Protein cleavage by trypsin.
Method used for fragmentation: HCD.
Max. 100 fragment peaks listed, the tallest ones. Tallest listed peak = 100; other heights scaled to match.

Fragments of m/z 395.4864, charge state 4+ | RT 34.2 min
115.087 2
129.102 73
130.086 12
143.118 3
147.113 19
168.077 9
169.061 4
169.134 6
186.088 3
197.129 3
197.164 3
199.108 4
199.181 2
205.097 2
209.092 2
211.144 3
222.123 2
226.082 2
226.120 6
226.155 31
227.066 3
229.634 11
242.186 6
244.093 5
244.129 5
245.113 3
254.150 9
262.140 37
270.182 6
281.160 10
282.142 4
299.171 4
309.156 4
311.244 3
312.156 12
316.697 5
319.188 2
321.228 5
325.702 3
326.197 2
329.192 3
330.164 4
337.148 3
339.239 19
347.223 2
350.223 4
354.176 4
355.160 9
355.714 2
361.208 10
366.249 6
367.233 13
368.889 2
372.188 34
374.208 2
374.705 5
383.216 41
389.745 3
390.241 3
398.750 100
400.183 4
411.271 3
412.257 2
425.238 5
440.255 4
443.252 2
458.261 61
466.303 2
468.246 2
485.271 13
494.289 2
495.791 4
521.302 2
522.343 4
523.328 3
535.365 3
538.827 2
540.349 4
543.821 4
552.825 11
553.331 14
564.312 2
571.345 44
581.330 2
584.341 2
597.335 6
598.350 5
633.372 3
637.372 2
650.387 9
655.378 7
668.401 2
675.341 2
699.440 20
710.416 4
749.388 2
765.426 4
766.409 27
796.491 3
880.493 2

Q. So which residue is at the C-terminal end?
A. K (lysine).

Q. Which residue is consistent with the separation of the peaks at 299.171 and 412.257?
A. Taking the difference yields 113.086, in agreement with leucine or isoleucine (L/I), residue mass 113.084.

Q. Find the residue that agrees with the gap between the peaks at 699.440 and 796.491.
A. The two peaks differ by 97.051; this matches proline (P), residue mass 97.053.

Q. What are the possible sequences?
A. QGIIKQDPKLPVDK
Conf.: near certain, 99%
Runners-up: none in contention

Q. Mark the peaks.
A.
y1 147.113
y2 262.140
y3 361.208
y4 458.261
y4^2 229.634
y5 571.345
y6 699.440
y6^2 350.223
y7 796.491
y7^2 398.750
y10^2 584.341
b2 186.088
b3 299.171
b4 412.257
b5 540.349
b8 880.493
y1-H2O 129.102
y1-NH3 130.086
y2-H2O 244.129
y2-NH3 245.113
y4-H2O 440.255
y5-H2O 553.331
y7-H2O^2 389.745
y7-NH3^2 390.241
b2-H2O 168.077
b2-NH3 169.061
b3-H2O 281.160
b3-NH3 282.142
b5-H2O 522.343
b5-NH3 523.328
b6-H2O^2 325.702
b6-NH3^2 326.197
b7-H2O 765.426
b7-NH3 766.409
b7-H2O^2 383.216
b9-H2O^2 495.791
b10-NH3^2 552.825
int PV-CO 169.134
int PV 197.129
int LP 211.144
int PK 226.155
int IK 242.186
int QD 244.093
int PVD 312.156
int PKL 339.239
int KQD 372.188
int LPVD 425.238
int IKQD 485.271
int PKLPVD 650.387

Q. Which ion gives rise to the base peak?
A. Assignment for m/z 398.750: y7^2, i.e. the last 7 residues (PKLPVDK), charge 2+.

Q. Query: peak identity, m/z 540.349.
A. The annotation at m/z 540.349 is b5, which stands for the first 5 residues (QGIIK), charge 1+.

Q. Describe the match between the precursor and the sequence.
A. Referenced to the computed m/z of 395.4858, the error is +1.5 ppm.